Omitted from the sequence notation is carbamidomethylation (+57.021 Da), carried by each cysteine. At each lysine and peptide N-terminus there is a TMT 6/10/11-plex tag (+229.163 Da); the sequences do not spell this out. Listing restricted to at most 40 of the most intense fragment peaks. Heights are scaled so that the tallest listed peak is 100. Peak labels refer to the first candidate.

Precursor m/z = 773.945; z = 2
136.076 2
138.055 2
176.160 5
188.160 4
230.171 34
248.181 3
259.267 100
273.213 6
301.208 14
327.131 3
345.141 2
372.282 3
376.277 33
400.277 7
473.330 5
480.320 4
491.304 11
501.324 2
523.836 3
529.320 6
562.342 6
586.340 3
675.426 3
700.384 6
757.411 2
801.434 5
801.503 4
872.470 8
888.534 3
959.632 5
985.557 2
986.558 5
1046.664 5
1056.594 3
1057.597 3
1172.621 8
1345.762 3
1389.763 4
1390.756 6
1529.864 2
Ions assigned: y1 +K (376.277) | y2 +N[Deamidated] (491.304) | y3 +A (562.342) | y4 +L (675.426) | b1 +A (301.208) | b2 +V (400.277) | b3 +E (529.320) | b4 +G (586.340) | b5 +N (700.384) | b6 +T (801.434) | b7 +A (872.470) | b8 +L (985.557) | b9 +A (1056.594) | a1 (273.213) | a2 (372.282) | a3 (501.324) | intact tag (230.171) | b9 M+1 (1057.597)
Interpretation: AVEGNTALAN[Deamidated]K, high, 99%
Modified residues: deamidation on N10 | Calculated mass: 1545.8768 Da | Intensity explained: 46% | Cleavages seen: 10 of 10 | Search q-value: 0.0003 | From protein: Superoxide dismutase [Mn] (sodA, P54375) | Residues: 42-52 | Measured neutral mass: 1545.875 Da | Order not shown by the fragments: none

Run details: The sample was obtained from Bacillus subtilis PY79. Recorded for this sample: strain: PY79; material: mature spores; extract: high pH reversed-phase peptide fraction; fraction: 2. The digest was prepared with trypsin. Acquisition instrument: Orbitrap Fusion.